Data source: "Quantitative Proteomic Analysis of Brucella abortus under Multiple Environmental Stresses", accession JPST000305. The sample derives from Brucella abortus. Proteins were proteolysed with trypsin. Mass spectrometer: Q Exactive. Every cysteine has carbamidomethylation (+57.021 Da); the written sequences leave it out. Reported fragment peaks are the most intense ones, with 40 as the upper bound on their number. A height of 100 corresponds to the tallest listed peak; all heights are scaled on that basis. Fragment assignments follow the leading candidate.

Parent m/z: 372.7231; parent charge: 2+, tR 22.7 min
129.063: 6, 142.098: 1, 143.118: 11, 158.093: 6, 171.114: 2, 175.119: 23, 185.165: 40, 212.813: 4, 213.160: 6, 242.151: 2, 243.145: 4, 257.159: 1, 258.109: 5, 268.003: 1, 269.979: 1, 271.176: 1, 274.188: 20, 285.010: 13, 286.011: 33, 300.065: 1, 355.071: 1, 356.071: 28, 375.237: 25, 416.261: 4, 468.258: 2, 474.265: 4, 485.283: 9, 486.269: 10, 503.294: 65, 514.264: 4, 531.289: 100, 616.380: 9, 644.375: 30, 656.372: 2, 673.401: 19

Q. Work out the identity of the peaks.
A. y1-NH3 158.093, y1 175.119, b3 242.151, y4-H2O++ 243.145, y2-NH3 271.176, y3 375.237, y4-H2O 485.283, y4-NH3 486.269, y4 503.294, y5 616.380, y6-NH3 656.372, y6 673.401

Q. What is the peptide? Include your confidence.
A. AGIQSIR
Estimated confidence: 99%
Alternative assignments: -